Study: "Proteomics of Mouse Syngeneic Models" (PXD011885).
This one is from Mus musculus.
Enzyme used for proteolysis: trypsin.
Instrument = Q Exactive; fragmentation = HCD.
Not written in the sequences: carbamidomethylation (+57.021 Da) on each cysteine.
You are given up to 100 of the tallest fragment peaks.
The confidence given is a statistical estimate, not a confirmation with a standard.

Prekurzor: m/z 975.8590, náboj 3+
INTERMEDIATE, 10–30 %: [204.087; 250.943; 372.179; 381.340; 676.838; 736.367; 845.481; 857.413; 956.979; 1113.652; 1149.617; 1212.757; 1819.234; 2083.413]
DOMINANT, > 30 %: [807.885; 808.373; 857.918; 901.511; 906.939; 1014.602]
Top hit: [Acetyl]-TDLEKPSITGHMFDVVVIGGGISGLAAAK
Est. probability: 90%
Calculated mass: 2924.5317 Da | Mass error: +8.0 ppm | Bonds covered: 7 of 28 | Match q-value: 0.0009 | Protein: Amine oxidase [flavin-containing] A (Maoa, Q64133) | Organism: Mus musculus | Precursor neutral mass: 2924.555 Da
Marked peaks:
ion	m/z
y11	901.511
y12	1014.602
y13	1113.652
b3	372.179
b12(2+)	676.838
b14(2+)	807.885
b15(2+)	857.413
b16(2+)	906.939
b15(2+) isotope	857.918